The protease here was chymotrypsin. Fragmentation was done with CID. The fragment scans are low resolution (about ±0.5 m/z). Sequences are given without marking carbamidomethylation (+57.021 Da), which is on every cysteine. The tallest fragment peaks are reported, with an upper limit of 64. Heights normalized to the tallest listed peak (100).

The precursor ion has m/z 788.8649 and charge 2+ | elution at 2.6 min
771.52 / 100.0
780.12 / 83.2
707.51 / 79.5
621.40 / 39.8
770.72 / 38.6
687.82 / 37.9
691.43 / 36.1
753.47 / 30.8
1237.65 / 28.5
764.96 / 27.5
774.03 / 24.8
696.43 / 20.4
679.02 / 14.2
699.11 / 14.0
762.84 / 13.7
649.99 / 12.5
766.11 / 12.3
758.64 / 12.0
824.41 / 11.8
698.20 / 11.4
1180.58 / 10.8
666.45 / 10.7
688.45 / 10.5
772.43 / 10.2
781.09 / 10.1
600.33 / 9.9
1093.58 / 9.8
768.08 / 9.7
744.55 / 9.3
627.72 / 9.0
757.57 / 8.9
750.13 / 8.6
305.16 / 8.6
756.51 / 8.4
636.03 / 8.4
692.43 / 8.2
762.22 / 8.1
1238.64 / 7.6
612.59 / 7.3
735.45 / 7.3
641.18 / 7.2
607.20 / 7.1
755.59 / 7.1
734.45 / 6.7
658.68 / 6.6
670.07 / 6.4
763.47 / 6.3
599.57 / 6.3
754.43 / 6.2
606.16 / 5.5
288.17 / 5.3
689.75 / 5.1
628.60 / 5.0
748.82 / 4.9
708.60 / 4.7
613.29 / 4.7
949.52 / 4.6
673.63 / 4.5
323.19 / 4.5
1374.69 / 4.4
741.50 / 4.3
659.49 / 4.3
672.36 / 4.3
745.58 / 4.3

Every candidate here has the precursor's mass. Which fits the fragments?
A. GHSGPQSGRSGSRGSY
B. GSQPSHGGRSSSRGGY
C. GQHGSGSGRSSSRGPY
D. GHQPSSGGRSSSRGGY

Select C (GQHGSGSGRSSSRGPY). Matched b and y ion counts: 4 for A, 4 for B, 10 for C and 7 for D.

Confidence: confident
Fragment assignments:
ion	m/z
b3-H2O	305.16
b3	323.19
y12++	599.57
b13++	621.40
b14++	649.99
y6	666.45
y14++	696.43
y7-H2O	735.45
y7	753.47
y7 isotope	754.43
p-H2O++	780.12
b9	824.41
y9-NH3	949.52
y11-NH3	1093.58
y12-NH3	1180.58
y13-NH3	1237.65
y13-NH3 isotope	1238.64
y14-NH3	1374.69